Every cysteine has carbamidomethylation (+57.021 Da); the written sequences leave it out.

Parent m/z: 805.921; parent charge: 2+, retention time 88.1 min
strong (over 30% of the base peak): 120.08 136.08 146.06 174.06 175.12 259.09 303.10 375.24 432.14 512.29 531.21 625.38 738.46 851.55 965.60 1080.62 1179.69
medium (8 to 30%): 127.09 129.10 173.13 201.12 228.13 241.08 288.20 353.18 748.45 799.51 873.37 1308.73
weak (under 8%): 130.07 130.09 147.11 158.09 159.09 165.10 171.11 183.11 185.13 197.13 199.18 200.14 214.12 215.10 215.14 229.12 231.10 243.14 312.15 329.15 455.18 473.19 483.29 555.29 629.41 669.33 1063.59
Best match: [+42.0106]-MEEVDNIILHSLR
Posterior probability: 0.90
Competing matches: n/a
Modifications: acetylation on the N-terminus; Chemical formula: C69H115N19O23S; Calculated monoisotopic mass: 1609.8134 Da; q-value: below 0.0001; Residues the ladder does not order: none
Fragment ions: 1080.62 y9, 303.10 b2, 738.46 y6, 259.09 int. EE, 432.14 b3, 174.06 b1, 512.29 y4, 625.38 y5, 965.60 y8, 1179.69 y10, 175.12 y1, 375.24 y3, 531.21 b4, 146.06 a1, 851.55 y7, 1308.73 y11, 873.37 b7, 201.12 int. SL, 241.08 int. EE-H2O, 228.13 int. NI, 288.20 y2, 173.13 int. SL-CO, 231.10 int. EE-CO, 183.11 int. SL-H2O, 158.09 y1-NH3, 1063.59 y9-NH3, 229.12 int. EV, 473.19 int. EEVD, 200.14 int. NI-CO, 329.15 int. VDN, 215.10 int. VD

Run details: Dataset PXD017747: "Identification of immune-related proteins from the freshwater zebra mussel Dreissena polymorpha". Sample source (organism): Dreissena polymorpha. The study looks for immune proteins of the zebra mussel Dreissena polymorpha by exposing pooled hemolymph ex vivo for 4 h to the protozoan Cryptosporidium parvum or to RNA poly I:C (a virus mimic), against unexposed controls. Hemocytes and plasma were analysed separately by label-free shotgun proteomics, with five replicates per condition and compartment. Peptides were produced with trypsin as the protease. Tandem mass spectra were obtained on Q Exactive HF.